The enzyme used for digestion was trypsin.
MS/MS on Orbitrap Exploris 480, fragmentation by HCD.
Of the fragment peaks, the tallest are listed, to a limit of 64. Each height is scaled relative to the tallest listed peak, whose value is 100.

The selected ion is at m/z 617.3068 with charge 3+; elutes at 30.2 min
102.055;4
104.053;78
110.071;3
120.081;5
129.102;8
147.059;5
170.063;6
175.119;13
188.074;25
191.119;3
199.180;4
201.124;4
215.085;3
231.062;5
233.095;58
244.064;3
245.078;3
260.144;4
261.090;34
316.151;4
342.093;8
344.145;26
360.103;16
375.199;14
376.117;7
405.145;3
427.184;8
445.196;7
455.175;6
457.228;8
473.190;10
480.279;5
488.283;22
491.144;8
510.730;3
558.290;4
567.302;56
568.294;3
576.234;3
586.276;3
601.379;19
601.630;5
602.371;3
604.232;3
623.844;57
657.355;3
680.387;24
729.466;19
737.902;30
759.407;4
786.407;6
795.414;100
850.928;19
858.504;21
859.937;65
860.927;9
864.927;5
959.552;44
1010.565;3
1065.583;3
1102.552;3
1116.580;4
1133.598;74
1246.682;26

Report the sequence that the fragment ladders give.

Taking the precursor at m/z 617.3068 with its charge of 3+, we get a neutral mass of 1848.899 Da.

Starting from water plus a proton (19.018), the y series reads from the C-terminus:
y1 175.119: +156.101 = R
y3 375.199: +200.080 = a gap that fits A + E, or C + P (order open)
y4 488.283: +113.084 = L/I
y6 729.466: +241.183 = a gap that fits K + L/I (order open)
y7 858.504: +129.038 = E
y8 959.552: +101.048 = T
y? 1133.598: +174.046 = a gap that fits A + C, or S + S (order open)
y? 1246.682: +113.084 = L/I
The whole peptide (MH+) lies 603.22 above the last y ion, matching unidentified residues

Here is the b series, read from the N-terminus and starting from a proton (1.007):
b2 261.090: +260.083 = a gap that fits E + M (order open)
b3 376.117: +115.027 = D
b4 491.144: +115.027 = D
b5 604.232: +113.088 = L/I

Result: {260.083}DDLL{174.046}TE{241.183}L{200.080}R, incomplete where a mass is shown. Leu and Ile weigh the same, so both are written L.

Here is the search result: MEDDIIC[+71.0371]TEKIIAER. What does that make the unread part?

260.083: ME, 260.083 by calculation
174.046: C[+71.0371], 174.046 by calculation
241.183: KI, 241.179 by calculation
200.080: AE, 200.080 by calculation
Its calculated mass is 1848.896 Da, and the precursor gives 1848.899.

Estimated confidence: 90%
Matched peaks: 175.119: y_1+, 375.199: y_3+, 488.283: y_4+, 729.466: y_6+, 858.504: y_7+, 959.552: y_8+, 480.279: y_8++, 1133.598: y_9+, 567.302: y_9++, 1246.682: y_10+, 623.844: y_10++, 680.387: y_11++, 737.902: y_12++, 795.414: y_13++, 859.937: y_14++, 261.090: b_2+, 376.117: b_3+, 491.144: b_4+, 604.232: b_5+, 1116.580: y_9-NH3+, 786.407: y_13-H2O++, 850.928: y_14-H2O++, 233.095: a_2+, 576.234: a_5+, 231.062: internal DD, 245.078: internal ED, 342.093: internal EDD-H2O, 344.145: internal DDI, 360.103: internal EDD, 405.145: internal C[+71.0371]TE, 457.228: internal DDII, 473.190: internal EDDI, 102.055: immonium E, 104.053: immonium M